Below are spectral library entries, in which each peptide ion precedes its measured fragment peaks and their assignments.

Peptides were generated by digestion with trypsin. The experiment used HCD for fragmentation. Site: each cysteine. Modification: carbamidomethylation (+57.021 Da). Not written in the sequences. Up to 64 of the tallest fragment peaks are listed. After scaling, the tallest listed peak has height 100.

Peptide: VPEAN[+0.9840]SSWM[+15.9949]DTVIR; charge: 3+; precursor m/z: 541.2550
110.072	24	?
120.081	59	?
129.103	20	?
130.065	75	?
130.087	7	?
132.081	10	?
136.076	14	?
143.082	7	?
143.118	8	?
147.113	11	?
154.050	11	?
158.092	8	y1-NH3
159.092	100	imm(W)
165.103	19	?
169.134	14	a2
170.060	15	?
173.129	10	int. TV-CO
175.119	57	y1
183.077	5	?
183.150	10	?
185.129	7	?
185.165	10	?
187.087	15	?
197.129	20	b2
199.108	16	int. PE-CO
200.103	7	?
201.124	13	int. TV
211.144	8	?
212.103	8	?
213.489	30	?
213.503	35	?
227.103	39	int. PE
240.135	13	?
270.144	7	?
271.176	15	y2-NH3
288.203	28	y2
298.140	35	int. PEA
303.659	7	?
326.171	15	b3
343.695	5	?
387.272	22	y3
397.209	8	b4
403.212	8	?
413.166	15	int. PEAN[+0.9840]
482.187	4	?
488.319	60	y4
500.200	14	int. PEAN[+0.9840]S
512.235	11	b5
527.356	11	?
531.307	11	?
567.362	5	?
572.303	12	?
585.335	10	y5-H2O
603.347	98	y5
650.277	7	?
664.341	8	?
668.287	11	b7-H2O
686.300	12	b7
686.383	41	y6-CH4SO
750.380	30	y6
806.453	34	?
811.405	5	?
852.519	7	?
967.539	12	?
Estimated confidence: high

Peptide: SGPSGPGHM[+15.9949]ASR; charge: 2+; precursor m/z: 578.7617
110.072	74	imm(H)
115.087	4	?
127.087	5	?
129.103	35	?
130.086	10	?
136.076	13	?
145.061	4	b2
147.113	23	?
155.082	12	?
157.098	25	?
167.082	12	?
169.098	9	?
169.134	5	?
175.120	25	y1
185.093	14	?
209.140	3	?
214.879	40	?
214.893	35	?
218.150	11	?
224.103	19	b3-H2O
237.123	9	?
237.135	11	?
242.114	16	b3
261.156	9	?
262.151	5	y2
265.130	10	?
271.104	4	?
293.125	3	?
299.062	4	?
301.152	3	?
311.135	4	b4-H2O
315.203	100	?
333.188	13	y3
334.188	15	?
350.146	9	?
356.071	10	?
368.158	10	b5-H2O
382.694	9	y8-CH4SO++
386.184	4	y7++
414.693	13	y8++
416.226	20	y4-CH4SO
426.211	4	?
436.194	4	?
464.189	15	?
474.736	18	y10-CH4SO++
480.223	4	y4
503.243	4	?
506.736	11	y10++
515.289	17	?
546.764	4	precursor-CH4SO++
553.285	10	y5-CH4SO
563.258	13	?
610.309	4	y6-CH4SO
617.282	5	y5
677.304	5	b8
707.359	64	y7-CH4SO
726.351	3	?
764.379	49	y8-CH4SO
771.359	31	y7
823.409	29	?
828.380	22	y8
851.414	39	y9-CH4SO
875.084	4	?
915.412	14	y9
Estimated confidence: high